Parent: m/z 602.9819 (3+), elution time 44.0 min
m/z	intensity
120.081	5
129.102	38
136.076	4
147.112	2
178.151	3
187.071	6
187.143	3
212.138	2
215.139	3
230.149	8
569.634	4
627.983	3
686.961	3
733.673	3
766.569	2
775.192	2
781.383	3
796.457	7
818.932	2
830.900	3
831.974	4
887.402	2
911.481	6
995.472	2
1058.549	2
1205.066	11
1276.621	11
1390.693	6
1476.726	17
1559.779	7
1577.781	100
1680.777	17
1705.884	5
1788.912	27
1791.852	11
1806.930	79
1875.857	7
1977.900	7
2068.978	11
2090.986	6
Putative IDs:
- TKTSLSMFSKSEFSVK: 0.99
Elemental formula: C80H131N19O26S
Calculated mass: 1805.9233 Da
Intensity explained: 64%
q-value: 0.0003
Source protein: Sorting nexin-2 (SNX2, Q2TBW7)
Position in protein: 166-181
Annotation:
120.081	imm. F
129.102	y1-H2O
147.112	y1
212.138	b2-H2O
230.149	b2
781.383	b14²⁺
911.481	y8
1058.549	y9
1276.621	y11
1476.726	y13
1559.779	y14-H2O
1577.781	y14
1705.884	y15
1806.930	p

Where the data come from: Sample from Bos taurus. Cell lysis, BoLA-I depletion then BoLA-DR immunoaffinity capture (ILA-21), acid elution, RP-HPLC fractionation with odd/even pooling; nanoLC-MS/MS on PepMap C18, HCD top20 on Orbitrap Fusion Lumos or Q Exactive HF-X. No protease digestion was performed before the peptides were measured.